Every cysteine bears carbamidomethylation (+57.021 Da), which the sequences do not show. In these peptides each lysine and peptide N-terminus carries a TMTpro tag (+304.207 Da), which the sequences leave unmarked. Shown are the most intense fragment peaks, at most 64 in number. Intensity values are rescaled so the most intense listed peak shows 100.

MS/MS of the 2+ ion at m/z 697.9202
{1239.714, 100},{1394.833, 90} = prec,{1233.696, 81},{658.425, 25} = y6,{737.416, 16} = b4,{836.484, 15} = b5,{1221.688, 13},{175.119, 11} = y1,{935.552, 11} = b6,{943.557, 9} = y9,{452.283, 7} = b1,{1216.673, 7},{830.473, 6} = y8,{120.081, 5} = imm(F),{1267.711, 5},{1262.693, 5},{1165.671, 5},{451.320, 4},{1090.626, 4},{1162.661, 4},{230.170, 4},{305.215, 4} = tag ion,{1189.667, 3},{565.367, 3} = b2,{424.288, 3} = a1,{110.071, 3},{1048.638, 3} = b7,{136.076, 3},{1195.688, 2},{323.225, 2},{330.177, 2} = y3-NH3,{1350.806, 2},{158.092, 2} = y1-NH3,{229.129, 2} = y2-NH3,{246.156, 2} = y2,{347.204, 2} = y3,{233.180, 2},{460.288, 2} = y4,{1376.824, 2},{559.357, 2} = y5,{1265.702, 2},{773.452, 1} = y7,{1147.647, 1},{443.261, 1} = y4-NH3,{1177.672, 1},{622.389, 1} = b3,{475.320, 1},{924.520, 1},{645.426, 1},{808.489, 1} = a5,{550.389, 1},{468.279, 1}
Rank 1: FLGDVVLTAR
Est. probability: 99%
Could also be: none
Mods: only the fixed ones | Calculated monoisotopic mass: 1393.8254 Da | Share of listed intensity explained: 46% | Observed mass: 1393.826 Da | Residues whose order the peaks leave open: none

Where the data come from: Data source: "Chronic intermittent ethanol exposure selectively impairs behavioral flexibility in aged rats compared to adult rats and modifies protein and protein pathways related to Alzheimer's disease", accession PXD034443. The sample was prepared from Rattus norvegicus. The sample: material: hippocampus; time: young adult (8 weeks old at start); tmt mix: ethanol gavage and water gavage rats; fraction: 13. Digestion of the proteins employed trypsin. Instrument of acquisition: Q Exactive HF.